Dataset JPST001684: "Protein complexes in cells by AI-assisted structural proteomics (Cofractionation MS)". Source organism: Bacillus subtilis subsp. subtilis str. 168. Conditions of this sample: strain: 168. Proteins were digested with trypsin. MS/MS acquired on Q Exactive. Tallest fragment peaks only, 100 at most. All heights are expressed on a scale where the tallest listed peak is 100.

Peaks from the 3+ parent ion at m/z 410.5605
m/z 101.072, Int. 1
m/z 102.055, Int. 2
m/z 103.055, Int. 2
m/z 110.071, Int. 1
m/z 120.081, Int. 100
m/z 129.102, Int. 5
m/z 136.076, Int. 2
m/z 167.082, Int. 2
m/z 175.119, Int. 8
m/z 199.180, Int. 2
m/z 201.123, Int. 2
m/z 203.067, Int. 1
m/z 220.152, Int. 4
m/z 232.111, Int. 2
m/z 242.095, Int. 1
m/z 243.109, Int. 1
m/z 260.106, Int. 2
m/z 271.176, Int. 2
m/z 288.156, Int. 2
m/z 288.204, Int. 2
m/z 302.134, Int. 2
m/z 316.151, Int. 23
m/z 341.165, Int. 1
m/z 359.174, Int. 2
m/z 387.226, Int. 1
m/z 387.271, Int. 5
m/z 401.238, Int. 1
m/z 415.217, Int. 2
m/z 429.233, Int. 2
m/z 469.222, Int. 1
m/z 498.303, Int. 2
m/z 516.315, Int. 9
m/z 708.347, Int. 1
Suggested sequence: QMVQNIEVIR
Estimated confidence: 0.99
Runners-up: n/a
PTMs: none; Theoretical neutral mass: 1228.6598 Da; Intensity explained: 20%; Bonds covered: 6 of 9; Species: Bacillus subtilis; Order not fixed by the main ion series: Q1-M2, Q4-I6
Labelled peaks:
101.072  a1
102.055  imm E
175.119  y1
232.111  a2
242.095  b2-H2O
260.106  b2
271.176  y2-NH3
288.204  y2
341.165  b3-H2O
359.174  b3
387.271  y3
469.222  b4-H2O
498.303  y4-H2O
516.315  y4